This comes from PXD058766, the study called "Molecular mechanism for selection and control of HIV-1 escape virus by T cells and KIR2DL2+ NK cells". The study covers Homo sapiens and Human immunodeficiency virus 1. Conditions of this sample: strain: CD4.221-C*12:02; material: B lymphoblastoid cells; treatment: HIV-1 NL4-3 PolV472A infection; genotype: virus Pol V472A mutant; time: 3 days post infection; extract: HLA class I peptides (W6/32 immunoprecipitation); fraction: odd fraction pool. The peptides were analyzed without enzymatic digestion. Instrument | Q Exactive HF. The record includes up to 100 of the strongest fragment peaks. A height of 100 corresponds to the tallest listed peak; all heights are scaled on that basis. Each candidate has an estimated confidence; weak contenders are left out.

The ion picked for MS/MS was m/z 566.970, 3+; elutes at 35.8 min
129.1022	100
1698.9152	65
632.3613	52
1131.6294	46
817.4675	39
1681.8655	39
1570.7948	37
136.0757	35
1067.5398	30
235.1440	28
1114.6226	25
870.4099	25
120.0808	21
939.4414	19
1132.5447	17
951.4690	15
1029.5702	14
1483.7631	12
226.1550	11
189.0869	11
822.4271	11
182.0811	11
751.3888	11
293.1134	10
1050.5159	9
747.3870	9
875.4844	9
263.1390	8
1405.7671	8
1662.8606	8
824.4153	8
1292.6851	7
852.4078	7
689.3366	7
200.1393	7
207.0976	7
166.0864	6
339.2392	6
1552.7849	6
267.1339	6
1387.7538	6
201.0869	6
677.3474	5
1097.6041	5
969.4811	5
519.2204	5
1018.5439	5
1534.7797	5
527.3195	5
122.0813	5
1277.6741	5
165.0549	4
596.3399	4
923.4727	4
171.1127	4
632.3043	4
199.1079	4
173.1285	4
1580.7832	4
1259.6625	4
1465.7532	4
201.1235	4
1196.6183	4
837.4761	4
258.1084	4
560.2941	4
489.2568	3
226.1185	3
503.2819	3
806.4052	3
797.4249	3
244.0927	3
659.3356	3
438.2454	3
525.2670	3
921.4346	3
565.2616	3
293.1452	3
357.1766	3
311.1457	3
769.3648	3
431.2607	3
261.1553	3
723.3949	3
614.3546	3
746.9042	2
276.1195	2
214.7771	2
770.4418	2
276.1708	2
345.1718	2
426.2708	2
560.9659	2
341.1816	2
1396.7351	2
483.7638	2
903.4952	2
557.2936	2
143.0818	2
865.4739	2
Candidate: KSSSISSFKDPKISTS
Probability correct: 0.99
Elemental formula: C73H123N19O27
Calculated monoisotopic mass: 1697.8836 Da
Backbone bonds with an ion: 12 of 15
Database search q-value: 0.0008
Protein: Plastin-2 (LCP1, P13796)
Position in protein: 534-549
Organism: Homo sapiens
Fragment ions:
120.0808	imm(F)
143.0818	b3-H2O(2+)
189.0869	y2-H2O
199.1079	b2-NH3
207.0976	y2
276.1195	y3-H2O
339.2392	internal PKI
341.1816	internal KDP
426.2708	internal PKIS
438.2454	y8(2+)
503.2819	b5
525.2670	b10-H2O(2+)
527.3195	internal PKIST
560.9659	parent-H2O(3+)
614.3546	y6-H2O
632.3613	y6
659.3356	b7-H2O
677.3474	b7
746.9042	b14(2+)
747.3870	y7
797.4249	b15(2+)
806.4052	b8-H2O
824.4153	b8
875.4844	y8
1050.5159	b10-NH3
1067.5398	b10
1196.6183	y11
1292.6851	b12
1387.7538	b13-H2O
1396.7351	y13
1405.7671	b13
1465.7532	y14-H2O
1483.7631	y14
1552.7849	y15-H2O
1570.7948	y15